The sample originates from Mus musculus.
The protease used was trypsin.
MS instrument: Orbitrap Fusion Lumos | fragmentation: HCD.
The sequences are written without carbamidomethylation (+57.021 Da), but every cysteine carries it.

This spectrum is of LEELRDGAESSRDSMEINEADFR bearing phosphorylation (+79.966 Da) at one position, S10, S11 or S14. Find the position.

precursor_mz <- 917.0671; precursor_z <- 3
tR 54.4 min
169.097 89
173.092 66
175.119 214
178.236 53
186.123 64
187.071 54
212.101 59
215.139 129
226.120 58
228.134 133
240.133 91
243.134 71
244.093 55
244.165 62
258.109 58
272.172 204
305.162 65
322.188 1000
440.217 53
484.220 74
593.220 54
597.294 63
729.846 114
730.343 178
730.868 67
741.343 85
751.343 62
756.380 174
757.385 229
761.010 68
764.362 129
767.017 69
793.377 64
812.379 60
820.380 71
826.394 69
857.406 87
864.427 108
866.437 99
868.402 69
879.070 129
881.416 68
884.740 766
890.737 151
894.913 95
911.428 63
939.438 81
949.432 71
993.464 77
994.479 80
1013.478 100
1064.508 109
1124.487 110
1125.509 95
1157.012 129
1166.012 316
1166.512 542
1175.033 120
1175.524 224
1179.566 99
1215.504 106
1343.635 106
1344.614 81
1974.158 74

LEELRDGAESSRDS(+79.97)MEINEADFR, with S14 as the site. Fits S14, not S11: b13++ at 729.846 and b12 at 1343.635. The ion evidence from b13++ at 729.846 and b12 at 1343.635 matches a modified S14 and not a modification on S10.

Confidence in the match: 0.95
Peak labels:
m/z 322.19: y2
m/z 175.12: y1
m/z 730.34: b13++ M+1
m/z 756.38: b6
m/z 764.36: b14-H3PO4++
m/z 215.14: a2
m/z 729.85: b13++
m/z 1124.49: y9
m/z 864.43: y7
m/z 1343.64: b12
m/z 1013.48: b9
m/z 866.44: b8-H2O
m/z 993.46: y8
m/z 243.13: b2
m/z 305.16: y2-NH3
m/z 751.34: y6
m/z 258.11: int(GAE)
m/z 244.09: int(DGA)